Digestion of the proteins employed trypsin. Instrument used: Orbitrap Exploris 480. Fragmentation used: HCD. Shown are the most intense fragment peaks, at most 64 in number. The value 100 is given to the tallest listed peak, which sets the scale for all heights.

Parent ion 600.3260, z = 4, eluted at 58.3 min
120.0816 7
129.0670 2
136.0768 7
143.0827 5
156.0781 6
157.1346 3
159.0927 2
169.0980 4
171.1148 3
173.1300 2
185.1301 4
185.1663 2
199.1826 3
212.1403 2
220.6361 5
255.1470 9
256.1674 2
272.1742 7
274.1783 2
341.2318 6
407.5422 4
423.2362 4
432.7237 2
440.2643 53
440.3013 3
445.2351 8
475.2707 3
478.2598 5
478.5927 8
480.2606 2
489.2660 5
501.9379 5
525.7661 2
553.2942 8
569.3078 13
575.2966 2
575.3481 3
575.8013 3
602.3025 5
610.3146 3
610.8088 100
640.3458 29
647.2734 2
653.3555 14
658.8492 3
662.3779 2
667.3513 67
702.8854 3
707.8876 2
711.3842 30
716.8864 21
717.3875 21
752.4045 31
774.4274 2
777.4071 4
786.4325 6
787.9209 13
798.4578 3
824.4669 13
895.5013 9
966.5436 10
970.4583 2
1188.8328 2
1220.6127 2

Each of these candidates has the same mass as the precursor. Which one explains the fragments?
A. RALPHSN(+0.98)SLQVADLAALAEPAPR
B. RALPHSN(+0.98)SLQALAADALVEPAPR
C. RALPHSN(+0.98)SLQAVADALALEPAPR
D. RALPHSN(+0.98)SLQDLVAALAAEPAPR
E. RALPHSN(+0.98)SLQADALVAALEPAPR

Candidate D: RALPHSN(+0.98)SLQDLVAALAAEPAPR. How many b and y ions match? 18 for A, 12 for B, 12 for C, 26 for D and 14 for E.

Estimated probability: 0.98
Fragment ions:
* 143.0827 = internal AA
* 157.1346 = internal AL-CO
* 169.0980 = internal PA
* 171.1148 = internal VA
* 185.1301 = internal AL
* 220.6361 = y4++
* 255.1470 = y2-NH3
* 256.1674 = internal AAL
* 272.1742 = y2
* 341.2318 = b3
* 407.5422 = b11+++
* 423.2362 = y4-NH3
* 432.7237 = b8++
* 440.2643 = y4
* 445.2351 = b12+++
* 478.2598 = b13+++
* 478.5927 = b13+++ M+1
* 480.2606 = b9-H2O++
* 489.2660 = b9++
* 501.9379 = b14+++
* 553.2942 = b10++
* 569.3078 = y5
* 575.3481 = b5
* 610.8088 = b11++
* 640.3458 = y6
* 662.3779 = b6
* 667.3513 = b12++
* 702.8854 = y14-NH3++
* 707.8876 = b13-H2O++
* 711.3842 = y7
* 716.8864 = b13++
* 717.3875 = b13++ M+1
* 752.4045 = b14++
* 777.4071 = b7
* 787.9209 = b15++
* 824.4669 = y8
* 895.5013 = y9
* 966.5436 = y10
* 1220.6127 = b11